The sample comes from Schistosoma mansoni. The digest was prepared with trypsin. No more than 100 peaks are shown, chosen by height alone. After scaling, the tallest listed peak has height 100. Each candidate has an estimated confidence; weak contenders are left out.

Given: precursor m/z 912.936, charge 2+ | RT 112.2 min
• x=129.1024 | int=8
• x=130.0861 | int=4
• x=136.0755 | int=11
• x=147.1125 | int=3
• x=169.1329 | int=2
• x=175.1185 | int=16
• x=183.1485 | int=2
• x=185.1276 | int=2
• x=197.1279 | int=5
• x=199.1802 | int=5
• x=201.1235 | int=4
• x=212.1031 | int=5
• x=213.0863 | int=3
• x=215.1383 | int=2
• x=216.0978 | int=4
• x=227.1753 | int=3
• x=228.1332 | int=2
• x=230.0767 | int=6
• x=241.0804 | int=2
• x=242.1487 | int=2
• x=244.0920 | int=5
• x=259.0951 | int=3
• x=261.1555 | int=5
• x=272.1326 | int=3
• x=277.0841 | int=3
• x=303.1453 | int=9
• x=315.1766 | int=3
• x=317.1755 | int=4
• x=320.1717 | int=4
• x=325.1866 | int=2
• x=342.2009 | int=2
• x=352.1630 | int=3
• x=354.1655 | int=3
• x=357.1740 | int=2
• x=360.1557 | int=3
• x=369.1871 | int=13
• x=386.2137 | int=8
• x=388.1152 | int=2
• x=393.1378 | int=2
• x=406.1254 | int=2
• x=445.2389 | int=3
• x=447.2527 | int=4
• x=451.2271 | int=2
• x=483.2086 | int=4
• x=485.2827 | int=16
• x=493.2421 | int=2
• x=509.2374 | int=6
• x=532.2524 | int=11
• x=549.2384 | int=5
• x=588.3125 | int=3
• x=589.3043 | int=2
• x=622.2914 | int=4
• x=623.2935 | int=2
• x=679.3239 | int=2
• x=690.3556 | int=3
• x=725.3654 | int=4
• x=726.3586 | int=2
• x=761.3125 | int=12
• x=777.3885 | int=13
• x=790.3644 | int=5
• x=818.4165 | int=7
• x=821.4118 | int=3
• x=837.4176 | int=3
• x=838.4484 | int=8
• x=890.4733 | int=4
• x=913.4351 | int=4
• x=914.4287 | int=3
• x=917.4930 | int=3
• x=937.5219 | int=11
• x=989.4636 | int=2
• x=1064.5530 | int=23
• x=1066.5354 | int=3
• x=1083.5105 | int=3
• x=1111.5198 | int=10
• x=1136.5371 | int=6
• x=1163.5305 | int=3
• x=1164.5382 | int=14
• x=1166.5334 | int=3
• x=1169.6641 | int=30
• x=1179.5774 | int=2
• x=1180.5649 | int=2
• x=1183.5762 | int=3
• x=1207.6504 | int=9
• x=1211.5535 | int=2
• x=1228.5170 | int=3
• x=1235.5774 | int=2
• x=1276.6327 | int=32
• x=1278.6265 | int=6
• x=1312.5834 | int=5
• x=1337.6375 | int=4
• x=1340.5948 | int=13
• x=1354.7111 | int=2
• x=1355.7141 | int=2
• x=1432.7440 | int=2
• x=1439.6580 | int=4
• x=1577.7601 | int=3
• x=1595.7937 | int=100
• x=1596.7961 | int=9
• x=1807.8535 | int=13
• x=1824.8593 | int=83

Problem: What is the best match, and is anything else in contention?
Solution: NDYRPDFVGFEVPNR (near certain)

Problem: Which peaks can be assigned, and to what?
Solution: 136.08 [Imm-Y]; 169.13 [int(VP-CO)]; 175.12 [y1]; 197.13 [int(VP)]; 212.10 [int(PN)]; 213.09 [int(PD)]; 230.08 [b2]; 272.13 [y2-NH3]; 320.17 [int(YR)]; 360.16 [int(PDF)]; 369.19 [y3-NH3]; 386.21 [y3]; 393.14 [b3]; 485.28 [y4]; 532.25 [int(DYRP)]; 549.24 [b4]; 761.31 [b6]; 818.42 [y7]; 917.49 [y8]; 1064.55 [y9]; 1179.58 [y10]; 1211.55 [b10]; 1276.63 [y11]; 1340.59 [b11]; 1432.74 [y12]; 1439.66 [b12]; 1595.79 [y13]; 1596.80 [y13 iso1]; 1824.86 [parent]
Another precursor seems to contribute: IIDQFGNVVLHNAVER, charge 2, m/z 912.49; its peaks: 227.18 [b2]; 342.20 [b3]; 588.31 [y5]; 725.37 [y6]; 838.45 [y7]; 937.52 [y8]; 1207.65 [y11]